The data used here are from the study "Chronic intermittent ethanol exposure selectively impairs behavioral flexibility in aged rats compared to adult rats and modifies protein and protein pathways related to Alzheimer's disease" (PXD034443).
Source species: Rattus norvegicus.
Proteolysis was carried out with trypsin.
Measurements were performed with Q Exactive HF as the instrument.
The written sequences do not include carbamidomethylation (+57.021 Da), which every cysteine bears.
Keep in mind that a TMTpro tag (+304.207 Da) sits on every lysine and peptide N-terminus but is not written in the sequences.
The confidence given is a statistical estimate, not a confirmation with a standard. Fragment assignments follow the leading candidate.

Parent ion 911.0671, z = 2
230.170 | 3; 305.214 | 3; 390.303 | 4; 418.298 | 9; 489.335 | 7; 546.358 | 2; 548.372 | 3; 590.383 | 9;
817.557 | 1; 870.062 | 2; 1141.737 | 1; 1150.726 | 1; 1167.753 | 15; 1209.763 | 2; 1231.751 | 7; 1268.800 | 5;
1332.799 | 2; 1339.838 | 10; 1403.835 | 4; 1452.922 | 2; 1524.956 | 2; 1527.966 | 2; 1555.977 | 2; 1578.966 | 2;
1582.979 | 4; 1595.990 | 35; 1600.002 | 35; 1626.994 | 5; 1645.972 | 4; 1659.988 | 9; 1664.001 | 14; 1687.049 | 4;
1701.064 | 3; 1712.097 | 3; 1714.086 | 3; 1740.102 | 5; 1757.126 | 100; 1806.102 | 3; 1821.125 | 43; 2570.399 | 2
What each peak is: 305.214 [whole tag], 390.303 [a1+], 418.298 [b1+], 489.335 [b2+], 548.372 [y2+], 590.383 [b3+], 817.557 [y4+], 1167.753 [y8-CH4SO+], 1209.763 [b9-CH4SO+], 1231.751 [y8+], 1268.800 [y9-CH4SO+], 1332.799 [y9+], 1339.838 [y10-CH4SO+], 1403.835 [y10+], 1821.125 [precursor+]
What it could be:
  LATPGLM(ox)IRPK (90%)
Calculated monoisotopic mass: 1820.1203 Da | Mass error: -0.4 ppm | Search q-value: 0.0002 | From protein: Sodium/potassium-transporting ATPase subunit beta-2 (Atp1b2, P13638) | Residues whose order the peaks leave open: P4-M7, I8-R9, P10-K11